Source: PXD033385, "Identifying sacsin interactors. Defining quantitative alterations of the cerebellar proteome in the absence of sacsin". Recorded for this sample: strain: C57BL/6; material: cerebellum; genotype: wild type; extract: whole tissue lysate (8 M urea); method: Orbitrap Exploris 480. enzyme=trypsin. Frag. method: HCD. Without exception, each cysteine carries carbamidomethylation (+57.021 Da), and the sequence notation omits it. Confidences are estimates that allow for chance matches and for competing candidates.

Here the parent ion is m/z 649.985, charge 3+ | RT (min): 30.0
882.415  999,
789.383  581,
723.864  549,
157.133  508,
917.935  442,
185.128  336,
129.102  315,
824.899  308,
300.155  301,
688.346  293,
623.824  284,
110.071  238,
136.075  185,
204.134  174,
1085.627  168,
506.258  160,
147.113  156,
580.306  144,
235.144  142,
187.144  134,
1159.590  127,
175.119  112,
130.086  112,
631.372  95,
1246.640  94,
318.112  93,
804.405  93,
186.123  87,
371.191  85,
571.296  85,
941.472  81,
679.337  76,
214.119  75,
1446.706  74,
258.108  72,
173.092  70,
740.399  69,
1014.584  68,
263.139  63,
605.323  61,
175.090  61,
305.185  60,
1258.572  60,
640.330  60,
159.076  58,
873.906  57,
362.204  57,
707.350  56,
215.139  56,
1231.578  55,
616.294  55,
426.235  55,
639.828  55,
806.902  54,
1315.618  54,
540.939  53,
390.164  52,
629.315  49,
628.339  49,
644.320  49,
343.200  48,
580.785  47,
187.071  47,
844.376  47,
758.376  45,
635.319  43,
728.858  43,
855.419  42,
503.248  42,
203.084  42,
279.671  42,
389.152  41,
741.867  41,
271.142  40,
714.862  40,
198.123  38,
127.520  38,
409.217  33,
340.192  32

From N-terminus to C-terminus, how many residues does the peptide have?
Number of residues: 20.

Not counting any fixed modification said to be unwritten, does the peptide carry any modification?
No.

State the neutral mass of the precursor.
Result 1946.933 Da; calc: (m/z − 1.00728) × 3.

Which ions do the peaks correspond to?
y18++ 882.415
y16++ 789.383
y15++ 723.864
a2 157.133
y19++ 917.935
b2 185.128
y1-H2O 129.102
y17++ 824.899
b3 300.155
y14++ 688.346
y13++ 623.824
y2 204.134
y6 506.258
y1 147.113
y12++ 580.306
y1-NH3 130.086
y13 1246.640
internal DAM 318.112
y2-H2O 186.123
b4 371.191
y12-H2O++ 571.296
y14-H2O++ 679.337
y15 1446.706
internal ADA 258.108
y4-NH3++ 173.092
y7 605.323
internal AM-CO 175.090
y3 305.185
internal GT 159.076
y18-NH3++ 873.906
y4 362.204
a4 343.200
internal AD 187.071
internal AM 203.084
internal ADAM 389.152
y15-H2O++ 714.862

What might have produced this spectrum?
LADAMAESPSRDVVGSGTGK (confidence 99%)

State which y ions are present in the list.
y1, y2, y3, y4, y6, y7, y12, y13, y14, y15, y16, y17, y18 and y19.

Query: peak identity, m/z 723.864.
The ion at m/z 723.864 is y15++, corresponding to the last 15 residues (AESPSRDVVGSGTGK), charge 2+.

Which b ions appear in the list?
b2, b3 and b4.

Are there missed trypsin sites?
Missed cleavage count: 1; located after R11.